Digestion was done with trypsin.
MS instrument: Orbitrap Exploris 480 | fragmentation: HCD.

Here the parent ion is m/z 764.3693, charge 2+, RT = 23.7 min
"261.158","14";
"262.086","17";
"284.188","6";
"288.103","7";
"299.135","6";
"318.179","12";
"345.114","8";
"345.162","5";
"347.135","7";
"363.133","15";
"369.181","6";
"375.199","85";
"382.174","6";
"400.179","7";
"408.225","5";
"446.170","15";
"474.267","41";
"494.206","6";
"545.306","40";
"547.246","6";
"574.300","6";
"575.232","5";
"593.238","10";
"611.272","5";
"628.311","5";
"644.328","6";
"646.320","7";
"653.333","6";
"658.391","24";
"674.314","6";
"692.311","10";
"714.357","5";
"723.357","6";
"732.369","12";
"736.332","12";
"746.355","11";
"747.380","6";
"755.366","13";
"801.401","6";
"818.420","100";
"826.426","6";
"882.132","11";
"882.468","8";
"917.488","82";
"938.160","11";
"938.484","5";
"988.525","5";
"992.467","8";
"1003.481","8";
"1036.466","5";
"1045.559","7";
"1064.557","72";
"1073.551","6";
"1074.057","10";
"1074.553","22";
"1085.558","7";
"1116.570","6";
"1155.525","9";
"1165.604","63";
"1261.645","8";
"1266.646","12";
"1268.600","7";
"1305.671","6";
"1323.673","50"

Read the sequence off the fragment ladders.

A neutral mass of 1526.724 Da follows from the precursor at m/z 764.3693 with charge 2+.

y series (read from the C-terminus; start 19.018, water plus a proton):
y2 261.158: +242.140 = tentatively E + L/I, or K + N, order unknown
y3 318.179: +57.021 = G
y4 375.199: +57.020 = G
y5 474.267: +99.068 = V
y6 545.306: +71.039 = A
y7 658.391: +113.085 = L/I
y8 818.420: +160.029 = C(+57.02)
y9 917.488: +99.068 = V
y10 1064.557: +147.069 = F
y11 1165.604: +101.047 = T
y12 1266.646: +101.042 = T
y13 1323.673: +57.027 = G
The whole peptide (MH+) lies 204.06 above the last y ion, matching tentatively G + M(+15.99), order unknown

Reading from the N-terminal end, the b series starts at a proton (1.007):
b(n) 262.086: +261.079 = tentatively C(+57.02) + T, or M(+15.99) + N, order unknown
b(n) 363.133: +101.047 = T

Result: <204.06>GTTFVC[Carbamidomethyl]LAVGG<242.140>, incomplete where a mass is shown. L = Leu or Ile.

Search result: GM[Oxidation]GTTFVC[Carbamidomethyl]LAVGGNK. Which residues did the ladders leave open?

204.06 Da is GM[Oxidation], whose residues add up to 204.057.
242.140 Da is NK, whose residues add up to 242.138.
Peptide mass: 1526.722 Da (calculated).

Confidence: secure
Identified fragments: 261.158 y2 | 262.086 b3 | 299.135 b4-CH4SO | 318.179 y3 | 345.162 int C[Carbamidomethyl]LA | 363.133 b4 | 375.199 y4 | 446.170 b5-H2O | 474.267 y5 | 545.306 y6 | 574.300 y11-H2O²⁺ | 593.238 b6-H2O | 646.320 b7-CH4SO | 653.333 y13-H2O²⁺ | 658.391 y7 | 692.311 b7-H2O | 732.369 precursor-CH4SO²⁺ | 755.366 precursor-H2O²⁺ | 818.420 y8 | 917.488 y9 | 1036.466 b10-H2O | 1064.557 y10 | 1165.604 y11 | 1266.646 y12 | 1305.671 y13-H2O | 1323.673 y13